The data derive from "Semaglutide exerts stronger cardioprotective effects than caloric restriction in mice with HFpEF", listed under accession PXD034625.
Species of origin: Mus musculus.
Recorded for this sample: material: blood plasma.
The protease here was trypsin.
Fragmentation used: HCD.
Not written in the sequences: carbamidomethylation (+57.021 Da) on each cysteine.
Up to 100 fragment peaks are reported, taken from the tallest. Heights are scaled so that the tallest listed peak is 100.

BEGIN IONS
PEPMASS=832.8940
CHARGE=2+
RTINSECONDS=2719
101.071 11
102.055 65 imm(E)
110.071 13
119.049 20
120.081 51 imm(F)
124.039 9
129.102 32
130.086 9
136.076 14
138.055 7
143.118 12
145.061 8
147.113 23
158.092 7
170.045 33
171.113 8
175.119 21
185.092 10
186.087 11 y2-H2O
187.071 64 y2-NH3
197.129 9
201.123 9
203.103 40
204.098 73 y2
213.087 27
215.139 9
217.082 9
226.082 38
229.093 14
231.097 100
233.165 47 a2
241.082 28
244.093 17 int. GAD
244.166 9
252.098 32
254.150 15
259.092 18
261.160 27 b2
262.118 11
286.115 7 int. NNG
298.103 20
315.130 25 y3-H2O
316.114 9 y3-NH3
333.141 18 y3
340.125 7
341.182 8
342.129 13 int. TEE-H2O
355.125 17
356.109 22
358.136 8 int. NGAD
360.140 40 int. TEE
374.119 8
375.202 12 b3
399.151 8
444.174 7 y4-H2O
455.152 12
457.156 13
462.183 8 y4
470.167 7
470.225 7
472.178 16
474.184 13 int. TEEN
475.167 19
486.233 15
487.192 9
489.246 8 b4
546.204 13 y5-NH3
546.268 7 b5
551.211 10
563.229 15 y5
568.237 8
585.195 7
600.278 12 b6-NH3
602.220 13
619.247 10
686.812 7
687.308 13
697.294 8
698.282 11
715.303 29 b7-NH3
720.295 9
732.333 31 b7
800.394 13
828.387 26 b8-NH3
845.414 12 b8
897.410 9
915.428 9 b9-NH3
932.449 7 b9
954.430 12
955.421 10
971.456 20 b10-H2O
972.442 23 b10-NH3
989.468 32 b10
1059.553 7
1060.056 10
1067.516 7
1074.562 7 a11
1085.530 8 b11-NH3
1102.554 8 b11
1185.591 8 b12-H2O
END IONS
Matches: {"IFNNGADLSGITEENA": "99%"}
PTMs: none; Formula: C70H109N19O28; Mass error: +2.7 ppm; Matched intensity: 45%; Bonds covered: 12 of 15; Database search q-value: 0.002; Observed mass: 1663.773 Da; Stretches of unproven order: I1-F2, A6-D7, N15-A16